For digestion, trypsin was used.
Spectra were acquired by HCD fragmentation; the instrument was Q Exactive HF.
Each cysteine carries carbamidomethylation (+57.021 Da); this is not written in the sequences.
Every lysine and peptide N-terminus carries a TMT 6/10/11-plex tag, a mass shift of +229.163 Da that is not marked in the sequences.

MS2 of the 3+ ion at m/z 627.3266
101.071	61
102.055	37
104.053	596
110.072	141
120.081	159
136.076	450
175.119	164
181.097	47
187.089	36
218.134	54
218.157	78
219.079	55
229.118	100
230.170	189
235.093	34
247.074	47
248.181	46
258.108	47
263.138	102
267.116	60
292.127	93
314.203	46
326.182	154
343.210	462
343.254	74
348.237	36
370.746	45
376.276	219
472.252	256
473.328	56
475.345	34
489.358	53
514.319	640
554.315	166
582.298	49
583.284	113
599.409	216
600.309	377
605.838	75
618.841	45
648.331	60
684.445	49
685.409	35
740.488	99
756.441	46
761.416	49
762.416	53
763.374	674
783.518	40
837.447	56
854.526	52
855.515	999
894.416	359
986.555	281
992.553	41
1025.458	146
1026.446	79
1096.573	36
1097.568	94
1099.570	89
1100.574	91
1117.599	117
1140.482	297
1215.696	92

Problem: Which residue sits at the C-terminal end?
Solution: Arginine, R.

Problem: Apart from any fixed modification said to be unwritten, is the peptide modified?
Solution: Modifications to report: none.

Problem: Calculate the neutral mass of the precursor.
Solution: The m/z less the proton mass (1.00728), all multiplied by 3, is 1878.958 Da.

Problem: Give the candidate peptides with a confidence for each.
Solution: LGNLLDMMYQEPAR - firm

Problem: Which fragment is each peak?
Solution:
- b6, 855.52
- y6, 763.37
- b3, 514.32
- imm. M, 104.05
- y3, 343.21
- imm. Y, 136.08
- y5, 600.31
- y7, 894.42
- y9, 1140.48
- b7, 986.56
- y4, 472.25
- cleaved tag, 230.17
- y1, 175.12
- y3-NH3, 326.18
- y8, 1025.46
- b8, 1117.60
- y5-NH3, 583.28
- internal LD, 229.12
- b5, 740.49
- internal YQ, 292.13
- b8-NH3, 1100.57
- b1, 343.25
- imm. Q, 101.07
- internal DM-CO, 219.08
- y5-H2O, 582.30
- internal QE, 258.11
- internal DM, 247.07
- imm. E, 102.06

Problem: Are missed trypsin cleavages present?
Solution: Zero.

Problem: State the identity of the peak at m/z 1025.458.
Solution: Peak m/z 1025.458 -> y8: the last 8 residues (MMYQEPAR), charge 1+.